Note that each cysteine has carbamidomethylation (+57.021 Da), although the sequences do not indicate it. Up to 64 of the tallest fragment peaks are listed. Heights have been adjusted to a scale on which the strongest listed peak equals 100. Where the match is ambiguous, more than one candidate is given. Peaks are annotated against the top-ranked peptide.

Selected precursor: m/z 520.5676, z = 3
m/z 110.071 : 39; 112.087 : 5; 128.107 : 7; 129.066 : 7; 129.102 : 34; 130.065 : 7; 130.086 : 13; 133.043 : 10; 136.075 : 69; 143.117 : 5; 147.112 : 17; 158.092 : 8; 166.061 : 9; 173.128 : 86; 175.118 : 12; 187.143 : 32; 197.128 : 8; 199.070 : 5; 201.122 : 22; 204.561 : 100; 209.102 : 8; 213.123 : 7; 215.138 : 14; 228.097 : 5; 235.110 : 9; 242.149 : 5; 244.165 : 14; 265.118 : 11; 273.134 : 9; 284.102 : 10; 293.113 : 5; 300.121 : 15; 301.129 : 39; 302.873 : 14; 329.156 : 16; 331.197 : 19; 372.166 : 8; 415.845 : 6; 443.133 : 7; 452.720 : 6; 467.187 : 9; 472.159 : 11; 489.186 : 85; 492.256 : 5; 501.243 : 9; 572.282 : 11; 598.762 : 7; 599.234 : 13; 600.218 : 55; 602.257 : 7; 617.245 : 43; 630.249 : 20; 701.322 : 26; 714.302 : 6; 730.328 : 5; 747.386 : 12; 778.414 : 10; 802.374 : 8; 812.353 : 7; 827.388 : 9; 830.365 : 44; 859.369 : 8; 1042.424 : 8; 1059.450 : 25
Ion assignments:
y1 175.118
y3 329.156
y4 489.186
y5 617.245
y6 730.328
y7 859.369
y9 1059.450
y10^2+ 598.762
b2 201.122
b4 501.243
b5 572.282
b6 701.322
b7 830.365
y1-NH3 158.092
y4-NH3 472.159
y5-NH3 600.218
y9-NH3 1042.424
b7-H2O 812.353
a2 173.128
a7 802.374
internal HA 209.102
internal IQ 242.149
internal YH-CO 273.134
internal YH 301.129
internal YHA 372.166
internal QCN(-nh3)G 443.133
internal HAEE 467.187
immonium H 110.071
immonium R-NH3 112.087
immonium C(cam) 133.043
immonium Y 136.075
Putative peptide: TVYHAEEIQCN(-nh3)GR (75%)
Neutral mass: 1558.681 Da

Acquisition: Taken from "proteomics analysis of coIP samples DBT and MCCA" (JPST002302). Derived from Mus musculus. Experimental condition: genotype: wild type; treatment: anti-MCCA antibody pull-down. Peptides were generated by digestion with trypsin. Data were collected with HCD fragmentation on Q Exactive.